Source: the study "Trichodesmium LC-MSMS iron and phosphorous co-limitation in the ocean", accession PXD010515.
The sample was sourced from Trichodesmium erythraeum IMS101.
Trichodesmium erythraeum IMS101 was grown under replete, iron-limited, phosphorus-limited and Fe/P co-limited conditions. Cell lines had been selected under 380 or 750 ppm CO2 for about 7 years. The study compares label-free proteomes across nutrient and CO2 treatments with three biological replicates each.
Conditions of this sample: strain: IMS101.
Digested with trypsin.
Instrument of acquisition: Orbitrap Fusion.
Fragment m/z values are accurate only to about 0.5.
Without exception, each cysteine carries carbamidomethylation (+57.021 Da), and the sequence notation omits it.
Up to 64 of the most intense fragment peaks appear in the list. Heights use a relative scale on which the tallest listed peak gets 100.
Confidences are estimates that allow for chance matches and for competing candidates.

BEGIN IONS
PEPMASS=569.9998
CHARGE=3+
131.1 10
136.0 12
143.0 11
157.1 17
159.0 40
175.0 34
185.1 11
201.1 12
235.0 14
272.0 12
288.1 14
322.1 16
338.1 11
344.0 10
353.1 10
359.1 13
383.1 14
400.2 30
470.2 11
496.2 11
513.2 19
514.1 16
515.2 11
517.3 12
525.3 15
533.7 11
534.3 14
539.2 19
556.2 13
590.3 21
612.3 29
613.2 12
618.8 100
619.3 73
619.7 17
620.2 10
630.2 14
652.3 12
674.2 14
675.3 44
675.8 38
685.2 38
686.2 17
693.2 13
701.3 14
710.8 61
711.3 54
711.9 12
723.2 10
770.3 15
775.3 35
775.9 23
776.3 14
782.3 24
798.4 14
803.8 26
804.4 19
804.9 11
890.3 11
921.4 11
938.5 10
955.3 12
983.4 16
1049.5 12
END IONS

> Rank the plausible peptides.
TGEALGIQGLVIPQRR (99%)

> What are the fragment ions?
- 131.1: a2
- 159.0: b2
- 175.0: y1
- 288.1: b3
- 359.1: b4
- 534.3: y9²⁺
- 556.2: y4
- 590.3: y10²⁺
- 618.8: y11²⁺
- 675.3: y12²⁺
- 710.8: y13²⁺
- 770.3: b8
- 775.3: y14²⁺
- 803.8: y15²⁺
- 938.5: y8